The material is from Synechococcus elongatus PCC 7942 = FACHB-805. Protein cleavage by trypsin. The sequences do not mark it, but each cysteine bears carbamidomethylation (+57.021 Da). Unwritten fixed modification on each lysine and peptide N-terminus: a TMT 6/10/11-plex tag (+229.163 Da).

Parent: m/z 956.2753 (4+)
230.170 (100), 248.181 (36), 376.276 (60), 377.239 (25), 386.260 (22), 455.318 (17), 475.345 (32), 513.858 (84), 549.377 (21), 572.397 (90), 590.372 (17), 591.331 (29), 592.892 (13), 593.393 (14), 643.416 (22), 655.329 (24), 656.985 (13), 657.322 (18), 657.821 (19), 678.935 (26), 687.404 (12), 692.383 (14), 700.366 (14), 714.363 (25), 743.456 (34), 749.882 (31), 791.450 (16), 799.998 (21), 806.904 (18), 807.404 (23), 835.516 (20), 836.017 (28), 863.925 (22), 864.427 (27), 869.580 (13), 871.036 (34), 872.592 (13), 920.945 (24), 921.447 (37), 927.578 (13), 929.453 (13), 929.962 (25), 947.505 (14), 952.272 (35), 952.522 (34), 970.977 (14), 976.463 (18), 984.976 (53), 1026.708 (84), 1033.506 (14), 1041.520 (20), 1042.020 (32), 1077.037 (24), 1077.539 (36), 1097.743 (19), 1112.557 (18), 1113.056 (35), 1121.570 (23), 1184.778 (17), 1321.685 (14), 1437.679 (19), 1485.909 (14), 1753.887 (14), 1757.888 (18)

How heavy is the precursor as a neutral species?
Using (m/z − 1.00728) × 4, the mass is 3821.072 Da.

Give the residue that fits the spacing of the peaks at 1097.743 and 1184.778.
Here the gap is 87.035, a match for serine (S) with its residue mass of 87.032.

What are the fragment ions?
* 376.276 = y1
* 475.345 = y2
* 572.397 = y3
* 1026.708 = y5
* 513.858 = y5++
* 1097.743 = y6
* 549.377 = y6++
* 1184.778 = y7
* 592.892 = y7++
* 643.416 = y8++
* 678.935 = y9++
* 1485.909 = y10
* 743.456 = y10++
* 799.998 = y11++
* 835.516 = y12++
* 871.036 = y13++
* 927.578 = y14++
* 377.239 = b1
* 655.329 = b3
* 657.821 = b8++
* 714.363 = b9++
* 749.882 = b10++
* 806.904 = b11++
* 863.925 = b12++
* 920.945 = b13++
* 984.976 = b14++
* 1041.520 = b15++
* 1077.037 = b16++
* 1112.557 = b17++
* 976.463 = b14-NH3++
* 455.318 = internal PK
* 230.170 = whole tag
* 593.393 = y7++ isotope
* 807.404 = b11++ isotope
* 836.017 = y12++ isotope
* 864.427 = b12++ isotope
* 921.447 = b13++ isotope
* 1042.020 = b15++ isotope
* 1077.539 = b16++ isotope
* 1113.056 = b17++ isotope

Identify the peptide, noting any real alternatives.
FYDRLETCIANNNQLAAIEATSAPKPVK - 0.99
Apparently also in the isolation window: FVDTVHMFDDVK/2 at m/z 956.01, with y3 590.372, b3 591.331, b4 692.383, b5 791.450